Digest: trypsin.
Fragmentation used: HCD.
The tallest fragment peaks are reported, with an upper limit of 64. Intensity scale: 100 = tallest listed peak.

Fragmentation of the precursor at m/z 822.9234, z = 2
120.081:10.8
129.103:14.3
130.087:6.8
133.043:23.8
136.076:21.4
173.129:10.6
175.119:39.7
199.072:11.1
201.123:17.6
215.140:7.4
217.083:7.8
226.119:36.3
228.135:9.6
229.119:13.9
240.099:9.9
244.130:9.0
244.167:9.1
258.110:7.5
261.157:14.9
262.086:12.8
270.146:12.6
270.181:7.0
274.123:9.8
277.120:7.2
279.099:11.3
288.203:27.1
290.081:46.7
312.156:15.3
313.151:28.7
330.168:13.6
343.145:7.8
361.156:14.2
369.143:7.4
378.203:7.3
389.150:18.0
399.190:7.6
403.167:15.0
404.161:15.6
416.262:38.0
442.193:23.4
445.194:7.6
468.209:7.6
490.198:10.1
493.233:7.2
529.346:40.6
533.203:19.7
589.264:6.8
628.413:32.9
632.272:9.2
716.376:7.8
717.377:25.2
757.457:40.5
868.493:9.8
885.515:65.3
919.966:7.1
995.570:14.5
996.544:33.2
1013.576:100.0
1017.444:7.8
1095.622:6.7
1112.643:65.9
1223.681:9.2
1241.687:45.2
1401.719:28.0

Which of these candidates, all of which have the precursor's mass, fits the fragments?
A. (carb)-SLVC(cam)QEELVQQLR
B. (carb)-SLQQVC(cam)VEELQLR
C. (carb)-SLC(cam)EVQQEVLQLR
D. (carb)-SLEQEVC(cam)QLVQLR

Option: C; peptide: (carb)-SLC(cam)EVQQEVLQLR.

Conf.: very high
Fragment assignments: 133.043 [imm(C(cam))] | 175.119 [y1] | 201.123 [EV-CO internal] | 226.119 [b2-H2O] | 228.135 [VQ internal] | 229.119 [EV internal] | 240.099 [QE-H2O internal] | 244.130 [b2] | 258.110 [QE internal] | 262.086 [C(cam)E-CO internal] | 274.123 [LC(cam) internal] | 288.203 [y2] | 290.081 [C(cam)E internal] | 389.150 [C(cam)EV internal] | 403.167 [LC(cam)E internal] | 404.161 [b3] | 416.262 [y3] | 529.346 [y4] | 533.203 [b4] | 628.413 [y5] | 632.272 [b5] | 757.457 [y6] | 868.493 [y7-NH3] | 885.515 [y7] | 995.570 [y8-H2O] | 996.544 [y8-NH3] | 1013.576 [y8] | 1095.622 [y9-NH3] | 1112.643 [y9] | 1223.681 [y10-H2O] | 1241.687 [y10] | 1401.719 [y11]